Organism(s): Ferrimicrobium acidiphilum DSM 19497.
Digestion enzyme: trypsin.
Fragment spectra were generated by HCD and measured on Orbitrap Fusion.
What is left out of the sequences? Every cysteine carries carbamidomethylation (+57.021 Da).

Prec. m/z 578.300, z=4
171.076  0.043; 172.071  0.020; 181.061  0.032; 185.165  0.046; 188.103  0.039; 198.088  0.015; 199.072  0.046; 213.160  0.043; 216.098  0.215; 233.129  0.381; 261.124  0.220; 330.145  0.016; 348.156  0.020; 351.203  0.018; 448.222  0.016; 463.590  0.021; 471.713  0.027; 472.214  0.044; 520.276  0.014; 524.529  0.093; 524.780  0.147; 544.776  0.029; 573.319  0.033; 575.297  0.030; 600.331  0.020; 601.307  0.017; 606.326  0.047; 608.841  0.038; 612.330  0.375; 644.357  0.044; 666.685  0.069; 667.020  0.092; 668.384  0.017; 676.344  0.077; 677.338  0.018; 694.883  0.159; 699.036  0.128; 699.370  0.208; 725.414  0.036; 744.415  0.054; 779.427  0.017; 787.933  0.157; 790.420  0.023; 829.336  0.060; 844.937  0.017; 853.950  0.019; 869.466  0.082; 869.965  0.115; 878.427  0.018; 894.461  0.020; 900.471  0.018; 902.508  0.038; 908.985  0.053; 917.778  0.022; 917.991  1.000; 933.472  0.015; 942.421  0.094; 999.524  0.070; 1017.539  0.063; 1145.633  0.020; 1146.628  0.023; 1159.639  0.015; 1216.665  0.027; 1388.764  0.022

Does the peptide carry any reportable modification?
Yes, the peptide carries deamidation on N13.

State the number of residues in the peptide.
A total of 21 residues.

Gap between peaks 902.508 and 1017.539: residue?
Spacing 115.031 -> asparagine (N) with deamidation, residue mass 115.027.

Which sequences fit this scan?
1. TNPYPYSVTAAKN(deam)LLTSHGFK, near certain

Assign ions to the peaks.
917.991 is y17²⁺ | 233.129 is PY-CO internal | 612.330 is y17³⁺ | 261.124 is PY internal | 216.098 is b2 | 699.370 is y19³⁺ isotope | 694.883 is y13²⁺ | 787.933 is y15²⁺ | 524.780 is y19⁴⁺ isotope | 699.036 is y19³⁺ | 869.965 is y16²⁺ isotope | 524.529 is y19⁴⁺ | 667.020 is y18³⁺ isotope | 869.466 is y16²⁺ | 676.344 is y6 | 999.524 is y18²⁺ | 666.685 is y18³⁺ | 1017.539 is y9 | 744.415 is y14²⁺ | 908.985 is y17-H2O²⁺ | 199.072 is b2-NH3 | 644.357 is y12²⁺ | 188.103 is a2 | 608.841 is y11²⁺ | 902.508 is y8 | 573.319 is y10²⁺ | 575.297 is y5 | 1216.665 is y11 | 1146.628 is y10 isotope | 1388.764 is y13 | 463.590 is y13³⁺ | 1145.633 is y10 | 348.156 is PYS internal | 600.331 is y11-NH3²⁺ | 351.203 is y3 | 779.427 is y15-NH3²⁺ | 330.145 is PYS-H2O internal | 198.088 is b2-H2O